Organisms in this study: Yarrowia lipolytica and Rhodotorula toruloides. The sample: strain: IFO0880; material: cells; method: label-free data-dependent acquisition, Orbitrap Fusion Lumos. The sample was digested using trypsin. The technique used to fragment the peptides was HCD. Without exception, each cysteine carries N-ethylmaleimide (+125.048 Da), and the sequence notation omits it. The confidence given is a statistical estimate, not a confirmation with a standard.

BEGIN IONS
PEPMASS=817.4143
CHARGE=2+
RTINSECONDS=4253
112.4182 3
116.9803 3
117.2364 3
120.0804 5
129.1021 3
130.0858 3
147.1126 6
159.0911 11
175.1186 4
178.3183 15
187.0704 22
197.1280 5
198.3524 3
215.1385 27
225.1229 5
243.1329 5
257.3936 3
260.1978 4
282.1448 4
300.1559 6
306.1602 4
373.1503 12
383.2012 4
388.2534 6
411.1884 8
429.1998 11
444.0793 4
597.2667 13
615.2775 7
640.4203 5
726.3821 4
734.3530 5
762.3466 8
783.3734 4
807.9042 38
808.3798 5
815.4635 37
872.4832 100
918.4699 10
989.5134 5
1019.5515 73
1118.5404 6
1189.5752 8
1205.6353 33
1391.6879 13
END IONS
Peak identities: 120.0804 -> imm. F; 129.1021 -> y(1)-H2O; 130.0858 -> y(1)-NH3; 147.1126 -> y(1); 159.0911 -> imm. W; 187.0704 -> internal-GE; 215.1385 -> a(2); 225.1229 -> b(2)-H2O; 243.1329 -> b(2); 260.1978 -> y(2); 282.1448 -> b(3)-H2O; 300.1559 -> b(3); 373.1503 -> internal-GEW; 388.2534 -> y(4); 411.1884 -> b(4)-H2O; 429.1998 -> b(4); 597.2667 -> b(5)-H2O; 615.2775 -> b(5); 734.3530 -> a(6); 762.3466 -> b(6); 815.4635 -> y(9); 872.4832 -> y(10); 1019.5515 -> y(11); 1205.6353 -> y(12); 1391.6879 -> y(14)
Likeliest peptide: EIGEWFGPSTAAGAIK
Confidence: very strong, 99%
Error: -0.4 ppm | Matched intensity: 76% | Measured neutral mass: 1632.814 Da | Order not shown by the fragments: E1-I2, P8-A12, G13-A14